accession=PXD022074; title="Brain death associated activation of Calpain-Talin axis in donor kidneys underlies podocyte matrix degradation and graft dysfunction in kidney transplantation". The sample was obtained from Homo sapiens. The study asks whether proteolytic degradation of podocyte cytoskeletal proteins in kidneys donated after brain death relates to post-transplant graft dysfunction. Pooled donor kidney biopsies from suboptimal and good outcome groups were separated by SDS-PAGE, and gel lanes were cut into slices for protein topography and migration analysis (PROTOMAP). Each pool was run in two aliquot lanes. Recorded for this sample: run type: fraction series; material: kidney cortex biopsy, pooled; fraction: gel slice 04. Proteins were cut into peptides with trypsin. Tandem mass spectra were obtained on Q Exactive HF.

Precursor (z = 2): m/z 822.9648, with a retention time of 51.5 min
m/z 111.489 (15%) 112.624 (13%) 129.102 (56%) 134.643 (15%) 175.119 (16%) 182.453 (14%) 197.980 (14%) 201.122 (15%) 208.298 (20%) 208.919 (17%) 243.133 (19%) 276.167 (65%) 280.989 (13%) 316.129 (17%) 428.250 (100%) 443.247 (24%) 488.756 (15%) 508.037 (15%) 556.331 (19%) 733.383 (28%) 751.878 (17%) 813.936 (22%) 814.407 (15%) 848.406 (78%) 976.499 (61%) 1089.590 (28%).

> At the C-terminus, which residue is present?
The residue is arginine (R).

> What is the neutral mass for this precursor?
1643.915 Da, the result of (m/z minus 1.00728) times 2.

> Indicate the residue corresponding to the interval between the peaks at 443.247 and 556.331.
Here the gap is 113.084, a match for leucine or isoleucine (L/I) with its residue mass of 113.084.

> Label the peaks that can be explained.
175.119 y1 +R, 733.383 y7, 848.406 y8 +D, 976.499 y9 +K, 488.756 y9²⁺, 1089.590 y10 +L, 201.122 b2 +LS, 443.247 b4 +LE, 556.331 b5 +L

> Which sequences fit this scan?
LSLELLKDSSSPSLR
Confidence in the match: 99%

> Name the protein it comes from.
Serine/threonine-protein kinase mTOR (MTOR, P42345), residues 1287 to 1301.

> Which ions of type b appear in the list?
b2, b4 and b5.

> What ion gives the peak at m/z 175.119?
Ion y1 is the peak at m/z 175.119: the last residue (R), charge 1+.

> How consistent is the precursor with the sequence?
Calculated m/z 822.9620 implies an error of +3.4 ppm.